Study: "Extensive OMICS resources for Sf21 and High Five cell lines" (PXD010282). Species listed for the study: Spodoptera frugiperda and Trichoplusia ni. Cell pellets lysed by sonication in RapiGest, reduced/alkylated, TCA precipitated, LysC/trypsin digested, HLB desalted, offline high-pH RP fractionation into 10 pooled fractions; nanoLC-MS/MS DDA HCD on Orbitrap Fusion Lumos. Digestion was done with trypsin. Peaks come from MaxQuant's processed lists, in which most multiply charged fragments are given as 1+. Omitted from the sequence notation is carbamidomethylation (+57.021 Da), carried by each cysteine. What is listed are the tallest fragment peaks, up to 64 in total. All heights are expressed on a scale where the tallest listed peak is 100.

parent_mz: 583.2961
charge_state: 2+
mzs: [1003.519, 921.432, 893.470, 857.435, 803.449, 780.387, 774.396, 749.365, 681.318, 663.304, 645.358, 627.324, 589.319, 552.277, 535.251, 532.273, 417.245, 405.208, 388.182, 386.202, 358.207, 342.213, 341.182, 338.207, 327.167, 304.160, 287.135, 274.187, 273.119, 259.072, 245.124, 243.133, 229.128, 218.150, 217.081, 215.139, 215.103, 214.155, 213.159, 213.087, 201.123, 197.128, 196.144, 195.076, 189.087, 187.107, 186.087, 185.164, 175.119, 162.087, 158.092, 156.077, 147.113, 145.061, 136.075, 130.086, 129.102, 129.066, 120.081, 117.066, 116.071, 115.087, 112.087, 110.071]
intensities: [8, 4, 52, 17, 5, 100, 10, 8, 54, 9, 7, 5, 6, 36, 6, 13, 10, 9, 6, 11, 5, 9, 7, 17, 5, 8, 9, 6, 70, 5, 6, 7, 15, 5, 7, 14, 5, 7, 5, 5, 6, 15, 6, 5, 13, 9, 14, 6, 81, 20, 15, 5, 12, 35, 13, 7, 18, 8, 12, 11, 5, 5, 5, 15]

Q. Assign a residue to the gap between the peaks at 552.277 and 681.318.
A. Spacing 129.041 -> glutamate (E), residue mass 129.043.

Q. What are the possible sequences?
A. SGQIVEFTER
Chance of being right: 0.99

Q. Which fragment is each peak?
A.
175.119 y1
304.160 y2
405.208 y3
552.277 y4
681.318 y5
780.387 y6
893.470 y7
145.061 b2
273.119 b3
386.202 b4
158.092 y1-NH3
287.135 y2-NH3
388.182 y3-NH3
535.251 y4-NH3
663.304 y5-H2O
1003.519 y8-H2O
117.066 a2
245.124 a3
358.207 a4
185.164 internal-IV-CO
186.087 internal-GQ
213.159 internal-IV
112.087 immonium R-NH3
120.081 immonium F

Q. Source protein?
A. MYG1 exonuclease isoform X1 (LOC118278194, A0A9R0DHC9, Spodoptera frugiperda), residues 251 to 260 (other genes whose proteins hold it: 1).

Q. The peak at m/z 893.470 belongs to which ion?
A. Peak at m/z 893.470, assigned y7: the last 7 residues (IVEFTER), charge 1+.